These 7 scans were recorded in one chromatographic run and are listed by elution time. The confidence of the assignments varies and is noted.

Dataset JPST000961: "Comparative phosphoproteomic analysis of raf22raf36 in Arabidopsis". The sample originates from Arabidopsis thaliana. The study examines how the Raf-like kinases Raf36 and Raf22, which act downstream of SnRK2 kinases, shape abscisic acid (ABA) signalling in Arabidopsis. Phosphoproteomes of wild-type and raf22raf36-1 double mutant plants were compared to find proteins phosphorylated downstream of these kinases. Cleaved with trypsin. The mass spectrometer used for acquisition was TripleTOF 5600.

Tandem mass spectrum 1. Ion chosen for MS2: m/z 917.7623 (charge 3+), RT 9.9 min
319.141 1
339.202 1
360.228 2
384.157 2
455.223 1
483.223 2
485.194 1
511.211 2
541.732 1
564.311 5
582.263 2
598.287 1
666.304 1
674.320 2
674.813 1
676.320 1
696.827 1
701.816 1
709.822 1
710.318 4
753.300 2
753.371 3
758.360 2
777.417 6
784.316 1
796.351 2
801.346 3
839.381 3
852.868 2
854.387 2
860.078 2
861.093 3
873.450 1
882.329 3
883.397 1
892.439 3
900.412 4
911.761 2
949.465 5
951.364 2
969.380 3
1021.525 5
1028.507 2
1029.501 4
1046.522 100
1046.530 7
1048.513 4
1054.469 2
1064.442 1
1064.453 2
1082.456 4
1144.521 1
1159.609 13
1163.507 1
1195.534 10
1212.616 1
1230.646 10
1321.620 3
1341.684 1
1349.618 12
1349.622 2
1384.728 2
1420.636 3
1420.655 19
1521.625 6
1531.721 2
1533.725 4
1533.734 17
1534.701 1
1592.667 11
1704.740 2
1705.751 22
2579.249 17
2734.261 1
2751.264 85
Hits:
* DC[+57.0215]LLSDPLRAEASQIISALC[+305.0682]DR [35%]
* other [65%]
Interpreted peaks:
  882.329 y5
  969.380 y6
  485.194 y6++
  1082.456 y7
  541.732 y7++
  1195.534 y8
  598.287 y8++
  801.346 b7
  951.364 y6-H2O
  1064.453 y7-H2O
  696.827 y10-H2O++
  911.761 precursor-H2O+++
  2751.264 precursor

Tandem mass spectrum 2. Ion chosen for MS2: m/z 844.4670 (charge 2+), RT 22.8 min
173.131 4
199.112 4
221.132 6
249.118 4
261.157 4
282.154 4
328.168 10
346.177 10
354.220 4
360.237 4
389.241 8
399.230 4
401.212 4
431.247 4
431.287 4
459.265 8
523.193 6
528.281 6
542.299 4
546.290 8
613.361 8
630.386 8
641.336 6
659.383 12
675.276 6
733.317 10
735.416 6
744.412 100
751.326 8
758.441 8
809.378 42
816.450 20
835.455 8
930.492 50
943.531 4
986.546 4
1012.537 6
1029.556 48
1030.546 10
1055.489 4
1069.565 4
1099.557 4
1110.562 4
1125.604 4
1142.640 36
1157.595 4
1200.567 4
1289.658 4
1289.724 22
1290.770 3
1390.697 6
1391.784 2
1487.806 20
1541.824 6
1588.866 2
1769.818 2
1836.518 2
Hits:
* VTPTFLVNADQLEIK [99%]
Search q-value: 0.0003
Interpreted peaks:
  389.241 y3
  630.386 y5
  816.450 y7
  930.492 y8
  1029.556 y9
  1142.640 y10
  1289.724 y11
  1487.806 y13
  744.412 y13++
  1588.866 y14
  399.230 b4
  546.290 b5
  659.383 b6
  758.441 b7
  943.531 b9
  1541.824 b14
  613.361 y5-NH3
  1012.537 y9-NH3
  1125.604 y10-NH3
  735.416 y13-H2O++
  528.281 b5-H2O
  173.131 a2
  835.455 precursor-H2O++
  328.168 internal-PTF-H2O
  346.177 internal-PTF
  459.265 internal-PTFL

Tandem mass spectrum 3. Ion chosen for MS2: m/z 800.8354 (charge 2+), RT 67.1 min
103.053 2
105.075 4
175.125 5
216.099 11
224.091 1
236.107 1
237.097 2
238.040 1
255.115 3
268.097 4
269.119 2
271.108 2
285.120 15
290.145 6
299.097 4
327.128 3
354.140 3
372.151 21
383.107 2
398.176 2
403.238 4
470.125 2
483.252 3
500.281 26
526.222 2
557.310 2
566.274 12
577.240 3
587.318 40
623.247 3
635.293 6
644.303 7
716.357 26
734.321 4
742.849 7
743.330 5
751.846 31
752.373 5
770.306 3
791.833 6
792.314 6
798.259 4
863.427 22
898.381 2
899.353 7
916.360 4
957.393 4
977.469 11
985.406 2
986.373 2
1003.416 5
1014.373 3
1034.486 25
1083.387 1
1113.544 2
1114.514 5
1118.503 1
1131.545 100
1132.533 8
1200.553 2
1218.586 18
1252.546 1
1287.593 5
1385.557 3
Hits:
* TNS[+79.9663]SPGNFESPLDR [85%]
* TNSS[+79.9663]PGNFESPLDR [10%]
The fragments leave the site open.
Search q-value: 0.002
Interpreted peaks under the best match:
  290.145 y2
  500.281 y4
  587.318 y5
  716.357 y6
  863.427 y7
  977.469 y8
  1034.486 y9
  1131.545 y10
  566.274 y10++
  1218.586 y11
  1385.557 y12
  216.099 b2
  470.125 b4
  1014.373 b9
  483.252 y4-NH3
  1113.544 y10-H2O
  1114.514 y10-NH3
  1200.553 y11-H2O
  1287.593 y12-H3PO4
  644.303 y12-H3PO4++
  285.120 b3-H3PO4
  372.151 b4-H3PO4
  526.222 b6-H3PO4
  1003.416 b10-H3PO4
  1083.387 b10-H2O
  751.846 precursor-H3PO4++
  791.833 precursor-H2O++
  792.314 precursor-NH3++

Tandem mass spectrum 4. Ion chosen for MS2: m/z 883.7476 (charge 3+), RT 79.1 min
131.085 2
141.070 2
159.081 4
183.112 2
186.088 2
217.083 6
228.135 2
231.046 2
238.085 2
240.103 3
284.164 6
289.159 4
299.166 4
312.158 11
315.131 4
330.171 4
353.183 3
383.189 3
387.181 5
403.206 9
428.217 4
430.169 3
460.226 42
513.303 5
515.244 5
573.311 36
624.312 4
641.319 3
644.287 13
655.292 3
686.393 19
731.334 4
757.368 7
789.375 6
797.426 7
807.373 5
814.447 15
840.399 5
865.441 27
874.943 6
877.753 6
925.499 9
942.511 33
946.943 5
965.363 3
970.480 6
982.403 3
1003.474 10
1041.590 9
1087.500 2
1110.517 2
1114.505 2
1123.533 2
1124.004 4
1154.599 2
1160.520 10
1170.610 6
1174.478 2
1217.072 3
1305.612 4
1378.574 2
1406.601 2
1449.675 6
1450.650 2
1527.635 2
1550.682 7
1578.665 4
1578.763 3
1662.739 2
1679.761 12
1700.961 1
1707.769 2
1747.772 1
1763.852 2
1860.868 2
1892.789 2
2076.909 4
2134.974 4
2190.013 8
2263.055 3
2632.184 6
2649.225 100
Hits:
* DTLGQEINVTC[+305.0682]EVQQLLGNNR [90%]
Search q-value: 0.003
Organism: Arabidopsis thaliana
Interpreted peaks:
  289.159 y2
  403.206 y3
  460.226 y4
  573.311 y5
  686.393 y6
  814.447 y7
  942.511 y8
  1041.590 y9
  1170.610 y10
  1679.761 y12
  946.943 y14++
  1003.474 y15++
  2134.974 y16
  2263.055 y17
  1160.520 y18++
  1217.072 y19++
  217.083 b2
  330.171 b3
  387.181 b4
  515.244 b5
  644.287 b6
  757.368 b7
  970.480 b9
  2076.909 b16
  2190.013 b17
  797.426 y7-NH3
  925.499 y8-NH3
  1662.739 y12-NH3
  1123.533 y17-NH3++
  312.158 b3-H2O
  877.753 precursor-H2O+++
  2649.225 precursor
  186.088 internal-GQ
  228.135 internal-IN
  315.131 internal-GQE

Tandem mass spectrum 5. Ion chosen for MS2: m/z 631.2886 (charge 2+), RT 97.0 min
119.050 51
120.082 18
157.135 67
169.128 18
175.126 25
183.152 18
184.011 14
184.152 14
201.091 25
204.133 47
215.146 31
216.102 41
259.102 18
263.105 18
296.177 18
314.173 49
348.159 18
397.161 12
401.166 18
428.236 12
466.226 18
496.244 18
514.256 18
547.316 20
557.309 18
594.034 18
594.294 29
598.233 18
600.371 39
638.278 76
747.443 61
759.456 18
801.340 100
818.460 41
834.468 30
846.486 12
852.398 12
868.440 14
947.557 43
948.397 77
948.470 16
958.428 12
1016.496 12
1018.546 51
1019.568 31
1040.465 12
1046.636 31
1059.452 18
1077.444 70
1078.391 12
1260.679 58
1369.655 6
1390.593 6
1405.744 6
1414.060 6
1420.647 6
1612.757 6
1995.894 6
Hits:
* AIEFYGDFDGK [99%]
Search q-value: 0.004
Interpreted peaks:
  204.133 y2
  466.226 y4
  638.278 y6
  801.340 y7
  401.166 y7++
  948.397 y8
  1077.444 y9
  314.173 b3
  1059.452 y9-H2O
  157.135 a2
  120.082 immonium F

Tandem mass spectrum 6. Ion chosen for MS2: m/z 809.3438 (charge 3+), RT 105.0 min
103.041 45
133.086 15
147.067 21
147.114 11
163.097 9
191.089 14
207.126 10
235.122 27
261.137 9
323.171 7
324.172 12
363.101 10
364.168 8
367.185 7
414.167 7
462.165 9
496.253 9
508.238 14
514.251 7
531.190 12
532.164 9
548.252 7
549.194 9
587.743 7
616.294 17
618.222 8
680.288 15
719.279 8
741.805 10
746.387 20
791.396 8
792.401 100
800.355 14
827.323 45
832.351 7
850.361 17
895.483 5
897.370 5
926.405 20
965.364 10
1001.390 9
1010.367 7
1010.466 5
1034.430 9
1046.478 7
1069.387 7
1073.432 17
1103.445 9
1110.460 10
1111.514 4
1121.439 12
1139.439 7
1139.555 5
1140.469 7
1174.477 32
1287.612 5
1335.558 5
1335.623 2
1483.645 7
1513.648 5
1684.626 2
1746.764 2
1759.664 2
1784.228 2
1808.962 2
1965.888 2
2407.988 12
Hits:
* C[+57.0215]SDVSSTIDSSLTM[+15.9949]VMGDDM[+31.9898]VK [20%]
* C[+57.0215]SDVSSTIDSSLTM[+15.9949]VM[+31.9898]GDDMVK [15%]
* other [65%]
The fragments leave the site open.
Interpreted peaks under the best match:
  147.114 y1
  827.323 y7
  414.167 y7++
  926.405 y8
  1073.432 y9
  1174.477 y10
  587.743 y10++
  363.101 b3
  462.165 b4
  549.194 b5
  850.361 b8
  1139.439 b11
  531.190 b5-H2O
  618.222 b6-H2O
  719.279 b7-H2O
  832.351 b8-H2O
  1034.430 b10-H2O
  1121.439 b11-H2O
  1335.558 b13-H2O

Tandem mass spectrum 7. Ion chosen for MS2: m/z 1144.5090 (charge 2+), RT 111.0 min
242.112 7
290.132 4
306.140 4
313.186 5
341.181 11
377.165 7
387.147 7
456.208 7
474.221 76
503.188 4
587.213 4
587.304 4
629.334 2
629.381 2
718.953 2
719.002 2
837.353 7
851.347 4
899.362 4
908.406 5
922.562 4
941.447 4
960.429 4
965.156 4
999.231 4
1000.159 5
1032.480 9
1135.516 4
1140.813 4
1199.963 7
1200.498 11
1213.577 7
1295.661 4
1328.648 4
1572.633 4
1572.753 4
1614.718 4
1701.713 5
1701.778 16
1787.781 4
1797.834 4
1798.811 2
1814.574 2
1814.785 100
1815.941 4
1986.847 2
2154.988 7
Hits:
* NNAGYPHNVVFDEDEIPSGVD [90%]
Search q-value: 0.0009
Organism: Arabidopsis thaliana
Interpreted peaks:
  290.132 y3
  377.165 y4
  474.221 y5
  587.304 y6
  960.429 y9
  1213.577 b11
  1701.713 b15
  851.347 b15++
  1814.785 b16
  2154.988 b20
  456.208 y5-H2O
  503.188 b5-NH3
  1135.516 precursor-H2O++
  242.112 internal-PSG
  313.186 internal-NVV
  341.181 internal-PSGV